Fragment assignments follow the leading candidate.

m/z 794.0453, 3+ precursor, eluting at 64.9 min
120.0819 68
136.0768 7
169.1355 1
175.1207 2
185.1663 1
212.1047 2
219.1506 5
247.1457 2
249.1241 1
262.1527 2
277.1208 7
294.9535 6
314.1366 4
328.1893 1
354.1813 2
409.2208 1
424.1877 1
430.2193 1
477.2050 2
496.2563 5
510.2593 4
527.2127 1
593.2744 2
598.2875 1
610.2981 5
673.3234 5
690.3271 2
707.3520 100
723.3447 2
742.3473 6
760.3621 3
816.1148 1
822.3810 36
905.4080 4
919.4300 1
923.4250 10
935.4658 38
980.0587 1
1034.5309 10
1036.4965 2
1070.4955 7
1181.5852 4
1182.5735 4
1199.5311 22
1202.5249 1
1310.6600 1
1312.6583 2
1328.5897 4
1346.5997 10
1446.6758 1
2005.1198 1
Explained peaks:
* 120.0819 = immonium F
* 136.0768 = immonium Y
* 175.1207 = y1
* 212.1047 = PN internal
* 219.1506 = FV-CO internal
* 247.1457 = FV internal
* 249.1241 = FE-CO internal
* 262.1527 = y2
* 277.1208 = FE internal
* 314.1366 = PDT internal
* 328.1893 = VID internal
* 354.1813 = y6²⁺
* 409.2208 = y3
* 424.1877 = FEF internal
* 477.2050 = b4
* 496.2563 = y4
* 510.2593 = PDTPV internal
* 593.2744 = y5-NH3
* 610.2981 = y5
* 673.3234 = b6
* 690.3271 = y6-NH3
* 707.3520 = y6
* 723.3447 = PVSYFE internal
* 742.3473 = b7-H2O
* 760.3621 = b7
* 822.3810 = y7
* 905.4080 = b8-H2O
* 923.4250 = b8
* 935.4658 = y8
* 1034.5309 = y9
* 1070.4955 = b9
* 1181.5852 = y10
* 1199.5311 = b10
* 1310.6600 = y11
* 1328.5897 = b11-H2O
* 1346.5997 = b11
Best match: YPDTPVSYFEFVIDPNSFSR
Est. probability: 99%
PTMs: none | Chemical formula: C112H154N24O34 | Monoisotopic mass: 2379.1059 Da | Error: +3.4 ppm | Protein: EP300-interacting inhibitor of differentiation 3 (EID3, Q8N140) | Location: 235-254

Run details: This sample is of Homo sapiens origin. Proteolysis: trypsin. MS/MS fragmentation: HCD.